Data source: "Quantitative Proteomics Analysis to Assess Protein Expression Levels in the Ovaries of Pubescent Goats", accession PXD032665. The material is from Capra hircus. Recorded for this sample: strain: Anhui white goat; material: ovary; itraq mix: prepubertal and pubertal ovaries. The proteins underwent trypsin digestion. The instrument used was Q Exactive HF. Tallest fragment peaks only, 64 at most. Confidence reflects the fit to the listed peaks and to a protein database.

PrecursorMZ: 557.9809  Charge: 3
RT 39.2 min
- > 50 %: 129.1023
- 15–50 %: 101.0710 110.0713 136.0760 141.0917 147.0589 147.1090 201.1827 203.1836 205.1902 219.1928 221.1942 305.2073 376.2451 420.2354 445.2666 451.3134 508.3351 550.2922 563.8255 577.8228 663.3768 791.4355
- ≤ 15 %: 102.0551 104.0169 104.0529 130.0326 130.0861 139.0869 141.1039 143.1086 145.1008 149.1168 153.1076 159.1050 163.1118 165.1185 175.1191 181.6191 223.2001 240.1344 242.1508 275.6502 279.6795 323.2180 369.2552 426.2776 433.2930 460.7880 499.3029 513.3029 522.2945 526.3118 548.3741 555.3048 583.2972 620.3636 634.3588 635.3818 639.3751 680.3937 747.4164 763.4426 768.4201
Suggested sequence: (itraq8)-AC(pam)LQIEMGK(itraq8)
ID confidence: 90%
Elemental formula: C58[13C]14H126N18[15N]2O20S2; Share of listed intensity explained: 28%; Residues the ladder does not order: none
Peak assignments: 376.2451 (b1) | 550.2922 (b2) | 508.3351 (y2) | 791.4355 (b4) | 451.3134 (y1) | 663.3768 (b3) | 101.0710 (imm(Q)) | 102.0551 (imm(E)) | 639.3751 (y3) | 522.2945 (a2) | 104.0529 (imm(M)) | 763.4426 (a4) | 635.3818 (a3) | 768.4201 (y4)